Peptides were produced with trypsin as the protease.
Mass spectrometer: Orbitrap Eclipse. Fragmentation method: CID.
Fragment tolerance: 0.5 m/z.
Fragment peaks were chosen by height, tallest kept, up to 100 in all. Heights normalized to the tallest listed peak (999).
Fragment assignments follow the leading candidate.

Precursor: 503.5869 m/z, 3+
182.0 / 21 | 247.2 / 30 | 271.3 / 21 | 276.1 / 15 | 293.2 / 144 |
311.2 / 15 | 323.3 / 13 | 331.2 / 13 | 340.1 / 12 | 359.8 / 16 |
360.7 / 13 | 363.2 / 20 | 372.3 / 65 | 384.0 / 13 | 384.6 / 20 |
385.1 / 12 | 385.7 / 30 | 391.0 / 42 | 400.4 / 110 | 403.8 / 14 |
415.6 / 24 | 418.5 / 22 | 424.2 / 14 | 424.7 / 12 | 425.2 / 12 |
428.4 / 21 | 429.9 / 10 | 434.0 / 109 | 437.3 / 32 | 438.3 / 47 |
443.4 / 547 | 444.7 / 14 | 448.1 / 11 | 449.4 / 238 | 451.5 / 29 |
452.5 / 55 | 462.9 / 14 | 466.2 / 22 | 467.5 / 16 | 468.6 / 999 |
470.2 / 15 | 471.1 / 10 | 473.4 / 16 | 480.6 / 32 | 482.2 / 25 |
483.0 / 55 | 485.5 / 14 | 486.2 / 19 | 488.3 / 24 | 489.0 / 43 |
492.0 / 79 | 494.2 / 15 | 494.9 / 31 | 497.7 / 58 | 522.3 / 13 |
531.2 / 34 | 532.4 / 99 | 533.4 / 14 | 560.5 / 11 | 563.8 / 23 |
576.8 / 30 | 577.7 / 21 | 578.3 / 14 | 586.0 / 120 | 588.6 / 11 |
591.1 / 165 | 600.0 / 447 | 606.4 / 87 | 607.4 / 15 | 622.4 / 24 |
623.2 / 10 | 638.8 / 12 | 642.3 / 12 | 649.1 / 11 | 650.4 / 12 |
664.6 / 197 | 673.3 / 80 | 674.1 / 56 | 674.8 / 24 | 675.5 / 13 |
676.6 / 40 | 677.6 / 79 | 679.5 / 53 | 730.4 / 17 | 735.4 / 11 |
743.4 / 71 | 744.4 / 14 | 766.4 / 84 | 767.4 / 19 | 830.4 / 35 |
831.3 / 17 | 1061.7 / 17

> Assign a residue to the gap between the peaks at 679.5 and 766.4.
Difference 86.9, in line with serine (S) (residue mass 87.0).

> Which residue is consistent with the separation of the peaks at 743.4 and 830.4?
Between the peaks lies a gap of 87.0, matching serine (S), for which the residue mass is 87.0.

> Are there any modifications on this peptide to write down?
Yes. To be listed: a TMTpro tag on the N-terminus.

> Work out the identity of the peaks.
y(1)+ = 182.0, y(2)-H2O+ = 293.2, y(6)-H2O++ = 363.2, y(6)++ = 372.3, b(8)+++ = 400.4, b(9)+++ or b(5)-H2O++ = 443.4, b(5)++ = 452.5, b(2)+ = 532.4, b(2)+ isotope = 533.4, b(8)-H2O++ = 591.1, b(8)++ = 600.0, y(5)+ = 606.4, y(5)+ isotope = 607.4, b(9)++ = 664.6, b(3)+ = 679.5, y(6)+ = 743.4, y(6)+ isotope = 744.4, b(4)+ = 766.4, b(4)+ isotope = 767.4, y(7)+ = 830.4, y(7)+ isotope = 831.3

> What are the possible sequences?
(+304.21)-LNFSHGTHEY, very high